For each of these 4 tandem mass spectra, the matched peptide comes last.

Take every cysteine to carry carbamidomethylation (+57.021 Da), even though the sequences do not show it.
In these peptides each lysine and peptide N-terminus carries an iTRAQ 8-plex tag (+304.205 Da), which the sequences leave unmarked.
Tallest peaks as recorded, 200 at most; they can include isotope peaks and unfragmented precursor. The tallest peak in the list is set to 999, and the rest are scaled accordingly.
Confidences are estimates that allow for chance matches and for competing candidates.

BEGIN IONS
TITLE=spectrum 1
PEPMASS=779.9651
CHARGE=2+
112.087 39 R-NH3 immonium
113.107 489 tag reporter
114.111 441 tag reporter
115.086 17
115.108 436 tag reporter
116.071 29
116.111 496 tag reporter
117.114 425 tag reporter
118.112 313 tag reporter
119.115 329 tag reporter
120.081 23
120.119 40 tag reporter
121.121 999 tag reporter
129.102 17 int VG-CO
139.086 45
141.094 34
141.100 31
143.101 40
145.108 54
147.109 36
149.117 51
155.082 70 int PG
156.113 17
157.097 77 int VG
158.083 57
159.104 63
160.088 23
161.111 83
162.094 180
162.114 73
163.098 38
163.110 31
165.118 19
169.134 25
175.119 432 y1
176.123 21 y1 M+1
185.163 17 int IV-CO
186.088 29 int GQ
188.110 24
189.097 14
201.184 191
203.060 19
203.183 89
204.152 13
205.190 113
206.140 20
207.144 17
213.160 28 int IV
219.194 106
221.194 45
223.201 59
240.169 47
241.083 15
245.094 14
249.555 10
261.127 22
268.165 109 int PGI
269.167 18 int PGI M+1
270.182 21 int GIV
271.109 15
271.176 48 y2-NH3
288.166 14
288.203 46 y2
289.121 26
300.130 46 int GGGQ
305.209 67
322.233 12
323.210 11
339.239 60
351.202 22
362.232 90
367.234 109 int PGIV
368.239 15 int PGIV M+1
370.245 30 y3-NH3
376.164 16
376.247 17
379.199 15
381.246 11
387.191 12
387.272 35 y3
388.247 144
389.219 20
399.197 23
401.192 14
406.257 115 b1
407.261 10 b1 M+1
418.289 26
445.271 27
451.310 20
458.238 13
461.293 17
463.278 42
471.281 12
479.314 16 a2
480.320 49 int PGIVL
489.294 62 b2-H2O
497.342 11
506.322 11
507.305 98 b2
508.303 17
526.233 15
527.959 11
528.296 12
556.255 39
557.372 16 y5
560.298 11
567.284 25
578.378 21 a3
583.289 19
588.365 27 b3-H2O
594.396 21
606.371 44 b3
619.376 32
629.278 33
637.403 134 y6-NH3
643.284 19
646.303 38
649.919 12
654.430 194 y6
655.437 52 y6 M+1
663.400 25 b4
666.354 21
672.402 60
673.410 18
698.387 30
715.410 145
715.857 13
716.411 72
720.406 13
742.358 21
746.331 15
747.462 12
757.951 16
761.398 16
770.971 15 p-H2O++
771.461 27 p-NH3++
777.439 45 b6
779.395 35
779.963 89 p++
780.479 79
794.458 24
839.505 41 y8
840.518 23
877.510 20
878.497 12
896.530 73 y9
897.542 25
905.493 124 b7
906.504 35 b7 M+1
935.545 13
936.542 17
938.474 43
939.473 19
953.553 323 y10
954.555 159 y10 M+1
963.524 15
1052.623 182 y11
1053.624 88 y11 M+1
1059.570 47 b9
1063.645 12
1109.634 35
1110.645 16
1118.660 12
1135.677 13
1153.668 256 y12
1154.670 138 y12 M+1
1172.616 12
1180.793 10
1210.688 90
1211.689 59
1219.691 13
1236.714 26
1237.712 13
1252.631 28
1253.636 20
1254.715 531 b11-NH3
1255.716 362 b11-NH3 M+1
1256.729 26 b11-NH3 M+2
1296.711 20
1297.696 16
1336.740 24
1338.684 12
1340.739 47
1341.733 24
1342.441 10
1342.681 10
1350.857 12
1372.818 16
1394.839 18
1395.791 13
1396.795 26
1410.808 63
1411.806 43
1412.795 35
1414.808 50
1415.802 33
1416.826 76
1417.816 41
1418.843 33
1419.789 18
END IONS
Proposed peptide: TTVGGGQPGIVLR (secure, 99%)

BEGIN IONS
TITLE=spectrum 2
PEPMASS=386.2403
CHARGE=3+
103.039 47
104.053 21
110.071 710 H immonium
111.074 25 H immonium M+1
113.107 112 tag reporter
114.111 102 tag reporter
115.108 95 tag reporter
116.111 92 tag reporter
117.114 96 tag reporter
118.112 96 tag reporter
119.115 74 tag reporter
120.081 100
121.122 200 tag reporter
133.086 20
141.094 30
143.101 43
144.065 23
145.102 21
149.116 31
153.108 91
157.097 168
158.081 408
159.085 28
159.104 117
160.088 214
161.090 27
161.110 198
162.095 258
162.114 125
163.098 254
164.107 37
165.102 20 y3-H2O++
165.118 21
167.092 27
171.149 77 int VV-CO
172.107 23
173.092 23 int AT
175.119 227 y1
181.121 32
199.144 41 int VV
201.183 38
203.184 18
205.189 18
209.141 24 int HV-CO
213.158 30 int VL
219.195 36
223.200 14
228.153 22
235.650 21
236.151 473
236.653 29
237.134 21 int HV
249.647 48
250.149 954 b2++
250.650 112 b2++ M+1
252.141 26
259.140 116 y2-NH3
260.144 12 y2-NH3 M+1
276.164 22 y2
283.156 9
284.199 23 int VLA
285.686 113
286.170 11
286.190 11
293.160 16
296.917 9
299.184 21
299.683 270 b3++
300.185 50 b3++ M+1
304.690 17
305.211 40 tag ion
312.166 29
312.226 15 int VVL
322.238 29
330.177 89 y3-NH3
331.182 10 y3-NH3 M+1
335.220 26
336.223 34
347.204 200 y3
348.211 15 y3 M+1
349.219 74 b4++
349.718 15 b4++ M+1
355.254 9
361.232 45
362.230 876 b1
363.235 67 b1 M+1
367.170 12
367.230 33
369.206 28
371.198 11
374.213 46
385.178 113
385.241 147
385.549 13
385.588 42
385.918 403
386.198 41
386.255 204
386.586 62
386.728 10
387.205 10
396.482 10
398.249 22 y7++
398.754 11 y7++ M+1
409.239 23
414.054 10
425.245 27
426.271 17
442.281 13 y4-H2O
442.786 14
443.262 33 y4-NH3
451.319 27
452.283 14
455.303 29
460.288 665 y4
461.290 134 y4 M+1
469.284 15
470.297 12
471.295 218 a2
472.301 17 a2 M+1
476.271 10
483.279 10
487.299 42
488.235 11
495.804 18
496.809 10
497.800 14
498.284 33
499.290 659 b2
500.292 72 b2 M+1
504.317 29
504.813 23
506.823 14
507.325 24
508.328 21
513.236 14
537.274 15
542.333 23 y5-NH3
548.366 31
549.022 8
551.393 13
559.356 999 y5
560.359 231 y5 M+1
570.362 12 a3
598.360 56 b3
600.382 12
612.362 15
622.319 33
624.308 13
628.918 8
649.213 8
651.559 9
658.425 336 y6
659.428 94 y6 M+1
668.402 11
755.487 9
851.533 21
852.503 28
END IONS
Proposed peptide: GHVVLATR (secure, 99%)

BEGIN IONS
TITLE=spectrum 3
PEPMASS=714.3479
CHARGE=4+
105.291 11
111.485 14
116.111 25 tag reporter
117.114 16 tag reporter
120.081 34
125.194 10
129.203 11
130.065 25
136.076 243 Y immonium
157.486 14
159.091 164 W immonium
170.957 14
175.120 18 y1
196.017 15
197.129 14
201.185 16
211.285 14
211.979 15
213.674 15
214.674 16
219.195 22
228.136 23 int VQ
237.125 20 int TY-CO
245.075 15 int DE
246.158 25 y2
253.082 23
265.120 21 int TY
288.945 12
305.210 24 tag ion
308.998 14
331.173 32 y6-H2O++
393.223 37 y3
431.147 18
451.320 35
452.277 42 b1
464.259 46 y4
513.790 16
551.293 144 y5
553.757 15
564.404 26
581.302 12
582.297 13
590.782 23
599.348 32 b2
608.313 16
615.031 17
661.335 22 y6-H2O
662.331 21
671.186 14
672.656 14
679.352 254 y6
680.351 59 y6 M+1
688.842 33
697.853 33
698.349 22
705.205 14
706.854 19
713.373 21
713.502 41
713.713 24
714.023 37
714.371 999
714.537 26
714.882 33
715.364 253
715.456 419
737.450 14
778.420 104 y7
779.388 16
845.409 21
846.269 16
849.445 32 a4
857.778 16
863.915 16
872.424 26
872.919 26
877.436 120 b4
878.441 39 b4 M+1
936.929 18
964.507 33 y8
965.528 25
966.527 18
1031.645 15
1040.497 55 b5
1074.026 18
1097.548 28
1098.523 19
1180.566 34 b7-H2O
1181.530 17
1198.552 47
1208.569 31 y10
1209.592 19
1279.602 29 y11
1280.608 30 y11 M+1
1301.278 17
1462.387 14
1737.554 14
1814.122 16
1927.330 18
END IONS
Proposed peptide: FFDYYGTLTYADEWVQSAFAR (secure, 99%)

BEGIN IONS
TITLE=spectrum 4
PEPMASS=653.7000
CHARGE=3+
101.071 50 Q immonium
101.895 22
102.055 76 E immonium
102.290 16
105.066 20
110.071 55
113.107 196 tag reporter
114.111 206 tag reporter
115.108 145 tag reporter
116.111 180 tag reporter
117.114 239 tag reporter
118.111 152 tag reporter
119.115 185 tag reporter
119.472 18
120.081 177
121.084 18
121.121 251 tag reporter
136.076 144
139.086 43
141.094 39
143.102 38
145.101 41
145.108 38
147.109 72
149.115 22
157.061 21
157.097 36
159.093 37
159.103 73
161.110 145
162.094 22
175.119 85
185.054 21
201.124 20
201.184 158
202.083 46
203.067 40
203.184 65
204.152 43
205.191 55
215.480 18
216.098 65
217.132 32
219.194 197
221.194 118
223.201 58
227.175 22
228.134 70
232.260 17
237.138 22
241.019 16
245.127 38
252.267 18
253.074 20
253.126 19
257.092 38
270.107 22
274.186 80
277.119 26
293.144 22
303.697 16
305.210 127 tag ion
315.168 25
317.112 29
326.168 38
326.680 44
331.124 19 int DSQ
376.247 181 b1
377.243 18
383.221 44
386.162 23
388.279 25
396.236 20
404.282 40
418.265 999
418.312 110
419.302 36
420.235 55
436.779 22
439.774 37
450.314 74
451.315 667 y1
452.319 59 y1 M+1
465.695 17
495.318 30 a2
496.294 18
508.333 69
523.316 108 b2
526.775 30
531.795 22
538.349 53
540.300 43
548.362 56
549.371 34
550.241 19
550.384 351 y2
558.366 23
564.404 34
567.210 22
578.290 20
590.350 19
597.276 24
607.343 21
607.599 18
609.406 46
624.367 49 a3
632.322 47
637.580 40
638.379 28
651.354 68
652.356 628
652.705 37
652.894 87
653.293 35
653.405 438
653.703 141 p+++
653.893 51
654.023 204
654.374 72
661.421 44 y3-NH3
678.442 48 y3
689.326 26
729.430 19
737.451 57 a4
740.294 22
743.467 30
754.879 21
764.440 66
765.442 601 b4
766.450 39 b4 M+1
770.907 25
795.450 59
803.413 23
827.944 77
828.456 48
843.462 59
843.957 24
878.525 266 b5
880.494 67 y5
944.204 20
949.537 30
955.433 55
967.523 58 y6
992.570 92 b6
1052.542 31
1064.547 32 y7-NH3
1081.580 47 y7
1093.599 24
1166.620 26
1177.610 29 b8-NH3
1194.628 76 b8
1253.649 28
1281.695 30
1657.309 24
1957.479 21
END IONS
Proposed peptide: AFEILNSDSQVK (secure, 99%)

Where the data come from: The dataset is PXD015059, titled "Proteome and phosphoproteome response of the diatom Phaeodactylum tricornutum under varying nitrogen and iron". The sample under study is from Phaeodactylum tricornutum. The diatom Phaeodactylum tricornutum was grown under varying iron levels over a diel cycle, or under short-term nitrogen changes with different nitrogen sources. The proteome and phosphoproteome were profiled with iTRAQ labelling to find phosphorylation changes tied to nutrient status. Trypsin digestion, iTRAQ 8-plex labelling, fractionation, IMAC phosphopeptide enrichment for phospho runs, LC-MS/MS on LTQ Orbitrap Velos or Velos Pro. Proteolysis: trypsin. MS used: LTQ Orbitrap Velos.